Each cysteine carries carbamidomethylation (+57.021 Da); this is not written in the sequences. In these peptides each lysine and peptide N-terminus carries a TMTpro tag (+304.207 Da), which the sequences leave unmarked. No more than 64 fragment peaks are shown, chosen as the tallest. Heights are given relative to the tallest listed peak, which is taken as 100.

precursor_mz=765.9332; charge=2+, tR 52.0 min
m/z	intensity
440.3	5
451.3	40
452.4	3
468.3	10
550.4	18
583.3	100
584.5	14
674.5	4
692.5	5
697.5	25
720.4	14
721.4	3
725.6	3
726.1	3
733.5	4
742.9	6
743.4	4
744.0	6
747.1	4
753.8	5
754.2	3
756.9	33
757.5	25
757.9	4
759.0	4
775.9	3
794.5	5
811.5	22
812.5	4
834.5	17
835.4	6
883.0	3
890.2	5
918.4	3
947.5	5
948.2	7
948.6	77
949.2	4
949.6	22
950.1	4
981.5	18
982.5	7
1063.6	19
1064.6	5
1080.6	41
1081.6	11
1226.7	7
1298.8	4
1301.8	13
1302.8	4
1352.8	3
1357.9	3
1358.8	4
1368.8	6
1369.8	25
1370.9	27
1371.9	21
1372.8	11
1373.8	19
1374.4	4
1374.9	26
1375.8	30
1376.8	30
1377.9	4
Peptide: YDHNFVK (very high)
PTMs: only the fixed ones
Calculated mass: 1529.8488 Da
Intensity explained: 57%
Bonds covered: 6 of 6
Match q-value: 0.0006
Interpreted peaks:
440.3,a1+
451.3,y1+
452.4,y1+ iso1
468.3,b1+
550.4,y2+
583.3,b2+
584.5,b2+ iso1
692.5,a3+
697.5,y3+
720.4,b3+
721.4,b3+ iso1
756.9,precursor-H2O++
794.5,y4-NH3+
811.5,y4+
812.5,y4+ iso1
834.5,b4+
835.4,b4+ iso1
948.6,y5+
981.5,b5+
982.5,b5+ iso1
1063.6,y6+
1064.6,y6+ iso1
1080.6,b6+
1081.6,b6+ iso1

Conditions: Sample origin: Macaca mulatta. Experimental condition: run type: fraction series; material: seminal fluid; mixed conditions: pre-THC, moderate THC, heavy THC and post-discontinuation samples plus pooled reference. The peptides come from proteins digested with trypsin. Run on Orbitrap Fusion. Fragment tolerance: 0.5 m/z.